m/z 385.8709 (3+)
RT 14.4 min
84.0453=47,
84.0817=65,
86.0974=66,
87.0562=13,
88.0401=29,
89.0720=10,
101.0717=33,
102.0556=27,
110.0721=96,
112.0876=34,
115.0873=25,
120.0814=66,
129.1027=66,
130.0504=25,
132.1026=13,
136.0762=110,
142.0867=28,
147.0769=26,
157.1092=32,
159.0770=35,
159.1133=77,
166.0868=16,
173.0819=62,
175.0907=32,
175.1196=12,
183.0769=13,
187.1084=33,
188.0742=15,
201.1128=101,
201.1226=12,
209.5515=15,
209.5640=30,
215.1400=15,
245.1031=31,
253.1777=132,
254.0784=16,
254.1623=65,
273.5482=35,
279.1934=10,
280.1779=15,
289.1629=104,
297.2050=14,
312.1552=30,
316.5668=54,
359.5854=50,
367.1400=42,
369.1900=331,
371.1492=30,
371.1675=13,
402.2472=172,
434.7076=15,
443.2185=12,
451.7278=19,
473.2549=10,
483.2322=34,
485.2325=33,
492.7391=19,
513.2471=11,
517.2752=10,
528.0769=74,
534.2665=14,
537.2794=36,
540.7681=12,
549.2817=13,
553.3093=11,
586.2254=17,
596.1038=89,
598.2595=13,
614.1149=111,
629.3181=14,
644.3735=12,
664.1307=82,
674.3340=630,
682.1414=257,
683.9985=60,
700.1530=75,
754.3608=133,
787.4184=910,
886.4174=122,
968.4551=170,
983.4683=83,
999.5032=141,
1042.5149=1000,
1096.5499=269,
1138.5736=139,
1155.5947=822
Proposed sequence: RPDNRDNRL
Estimated probability: 0.99
Theoretical neutral mass: 1154.5905 Da
From protein: YLP motif-containing protein 1 (YLPM1, P49750)
Position in protein: 1002-1010
Residues whose order the peaks leave open: none
Peak identities: 132.1026 (y1), 402.2472 (y3), 517.2752 (y4), 787.4184 (y6), 451.7278 (y7(2+)), 999.5032 (y8), 254.1623 (b2), 369.1900 (b3), 483.2322 (b4), 754.3608 (b6), 434.7076 (b7(2+)), 443.2185 (y7-NH3(2+)), 598.2595 (internal PDNRD), 86.0974 (imm L/I), 87.0562 (imm N), 88.0401 (imm D), 112.0876 (imm R-NH3)

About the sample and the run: Organism(s): Homo sapiens. Sample details: material: ovarian tumor tissue; clinical group: high-grade serous ovarian carcinoma; extract: MHC class I immunoprecipitated peptides (W6/32). The analysis was done without digesting the sample with a protease. MS/MS acquired on Q Exactive HF.